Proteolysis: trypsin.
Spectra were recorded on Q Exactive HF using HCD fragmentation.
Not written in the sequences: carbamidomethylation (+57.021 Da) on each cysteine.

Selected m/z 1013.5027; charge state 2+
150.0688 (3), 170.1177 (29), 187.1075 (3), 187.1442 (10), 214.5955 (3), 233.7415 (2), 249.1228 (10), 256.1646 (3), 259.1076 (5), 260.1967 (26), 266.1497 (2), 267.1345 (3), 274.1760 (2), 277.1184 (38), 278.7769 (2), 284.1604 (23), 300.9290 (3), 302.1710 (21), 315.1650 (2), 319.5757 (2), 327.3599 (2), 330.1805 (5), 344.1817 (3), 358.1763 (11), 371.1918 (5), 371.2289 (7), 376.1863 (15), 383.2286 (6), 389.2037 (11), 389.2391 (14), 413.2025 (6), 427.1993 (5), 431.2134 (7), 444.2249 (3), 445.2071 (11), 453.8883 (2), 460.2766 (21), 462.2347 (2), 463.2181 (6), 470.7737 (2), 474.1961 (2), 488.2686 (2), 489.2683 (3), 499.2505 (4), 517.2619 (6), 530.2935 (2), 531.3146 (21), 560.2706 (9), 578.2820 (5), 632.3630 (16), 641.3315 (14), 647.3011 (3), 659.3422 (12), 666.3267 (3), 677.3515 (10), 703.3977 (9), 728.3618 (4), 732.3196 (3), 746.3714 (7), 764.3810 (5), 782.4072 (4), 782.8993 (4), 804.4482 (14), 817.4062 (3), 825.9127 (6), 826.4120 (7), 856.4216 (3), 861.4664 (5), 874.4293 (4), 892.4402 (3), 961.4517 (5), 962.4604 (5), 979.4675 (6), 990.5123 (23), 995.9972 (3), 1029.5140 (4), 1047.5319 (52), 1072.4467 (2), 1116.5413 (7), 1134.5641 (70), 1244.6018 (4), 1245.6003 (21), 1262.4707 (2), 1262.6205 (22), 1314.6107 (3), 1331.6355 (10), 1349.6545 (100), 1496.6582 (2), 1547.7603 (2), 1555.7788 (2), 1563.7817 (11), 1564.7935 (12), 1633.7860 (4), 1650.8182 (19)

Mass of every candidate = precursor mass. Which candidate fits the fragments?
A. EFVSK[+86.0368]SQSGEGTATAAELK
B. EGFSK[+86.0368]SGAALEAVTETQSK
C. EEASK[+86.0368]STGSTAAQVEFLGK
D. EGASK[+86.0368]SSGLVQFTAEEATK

A fits best. Matched b and y ions per candidate: 23 for A, 1 for B, 0 for C and 0 for D.

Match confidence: fairly confident
Peak assignments:
mz,ion
187.1075,VS internal
249.1228,a2
259.1076,b2-H2O
260.1967,y2
274.1760,SK[+86.0368]-CO internal
277.1184,b2
284.1604,SK[+86.0368]-H2O internal
302.1710,SK[+86.0368] internal
315.1650,ATAA internal
358.1763,b3-H2O
371.1918,SK[+86.0368]S-H2O internal
371.2289,y3-H2O
376.1863,b3
389.2037,SK[+86.0368]S internal
389.2391,y3
445.2071,b4-H2O
460.2766,y4
463.2181,b4
488.2686,VSK[+86.0368]S internal
517.2619,SK[+86.0368]SQ internal
531.3146,y5
632.3630,y6
659.3422,b5-H2O
666.3267,y14-H2O++
677.3515,b5
703.3977,y7
746.3714,b6-H2O
764.3810,b6
804.4482,y8
817.4062,y16-NH3++
825.9127,y16++
826.4120,y16++ isotope
861.4664,y9
874.4293,b7-H2O
892.4402,b7
979.4675,b8
990.5123,y10
1029.5140,y11-H2O
1047.5319,y11
1134.5641,y12
1244.6018,y13-H2O
1245.6003,y13-NH3
1262.6205,y13
1331.6355,y14-H2O
1349.6545,y14
1563.7817,y15
1564.7935,y15 isotope
1633.7860,y16-NH3
1650.8182,y16